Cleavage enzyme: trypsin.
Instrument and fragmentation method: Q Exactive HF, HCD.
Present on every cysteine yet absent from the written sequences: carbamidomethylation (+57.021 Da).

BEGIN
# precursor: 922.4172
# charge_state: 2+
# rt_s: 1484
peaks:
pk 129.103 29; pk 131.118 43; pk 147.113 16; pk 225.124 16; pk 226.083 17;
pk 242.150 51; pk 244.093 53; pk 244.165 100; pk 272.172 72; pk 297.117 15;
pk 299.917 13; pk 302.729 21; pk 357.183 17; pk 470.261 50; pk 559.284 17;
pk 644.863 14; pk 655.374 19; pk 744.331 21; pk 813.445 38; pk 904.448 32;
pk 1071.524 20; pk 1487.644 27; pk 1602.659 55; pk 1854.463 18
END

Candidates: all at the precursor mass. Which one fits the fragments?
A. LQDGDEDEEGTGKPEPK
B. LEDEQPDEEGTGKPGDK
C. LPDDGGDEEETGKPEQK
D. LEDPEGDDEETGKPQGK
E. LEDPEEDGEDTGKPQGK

A, which is LQDGDEDEEGTGKPEPK. b and y ions matched: 11 for A, 1 for B, 1 for C, 1 for D and 1 for E.

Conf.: 0.99
Identified fragments:
244.165: y2
1602.659: y15
244.093: int. QD
242.150: b2
470.261: y4
813.445: y8
129.103: y1-H2O
1487.644: y14
744.331: y14++
1071.524: y10
655.374: y6
357.183: b3
225.124: b2-NH3
147.113: y1